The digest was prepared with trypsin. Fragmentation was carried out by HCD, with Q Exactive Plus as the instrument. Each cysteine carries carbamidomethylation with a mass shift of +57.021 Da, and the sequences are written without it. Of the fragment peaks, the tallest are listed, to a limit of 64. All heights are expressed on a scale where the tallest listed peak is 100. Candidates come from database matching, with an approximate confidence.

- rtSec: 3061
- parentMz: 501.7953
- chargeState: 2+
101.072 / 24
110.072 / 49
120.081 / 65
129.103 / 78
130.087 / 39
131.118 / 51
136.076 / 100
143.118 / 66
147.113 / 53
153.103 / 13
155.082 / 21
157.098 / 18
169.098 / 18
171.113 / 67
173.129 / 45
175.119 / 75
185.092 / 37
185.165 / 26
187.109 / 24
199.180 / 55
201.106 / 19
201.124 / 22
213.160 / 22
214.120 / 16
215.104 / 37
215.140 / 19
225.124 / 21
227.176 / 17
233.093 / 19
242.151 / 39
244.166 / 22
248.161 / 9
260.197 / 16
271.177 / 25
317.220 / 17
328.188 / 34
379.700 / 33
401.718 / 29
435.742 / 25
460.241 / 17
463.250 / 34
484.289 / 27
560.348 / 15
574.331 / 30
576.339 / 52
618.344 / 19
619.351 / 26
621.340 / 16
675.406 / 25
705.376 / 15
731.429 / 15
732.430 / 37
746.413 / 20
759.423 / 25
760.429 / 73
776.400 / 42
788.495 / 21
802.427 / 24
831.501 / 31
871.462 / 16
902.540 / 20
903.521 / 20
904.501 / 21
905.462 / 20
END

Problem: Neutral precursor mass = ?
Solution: Taking the proton mass 1.00728 off the m/z and then multiplying by 2 gives 1001.576 Da.

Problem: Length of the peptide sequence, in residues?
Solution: It has 9 residues.

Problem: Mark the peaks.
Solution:
ion	m/z
y1	147.113
y2	248.161
y4	463.250
y5	576.339
y6	675.406
y7	788.495
y8	903.521
b2	215.104
b3	328.188
y1-H2O	129.103
y1-NH3	130.087
a2	187.109
immonium Q	101.072

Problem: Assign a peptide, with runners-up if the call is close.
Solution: VDLVLSQTK - 0.99

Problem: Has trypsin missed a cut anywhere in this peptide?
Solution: None were missed.

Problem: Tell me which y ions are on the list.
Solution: y1, y2, y4, y5, y6, y7 and y8.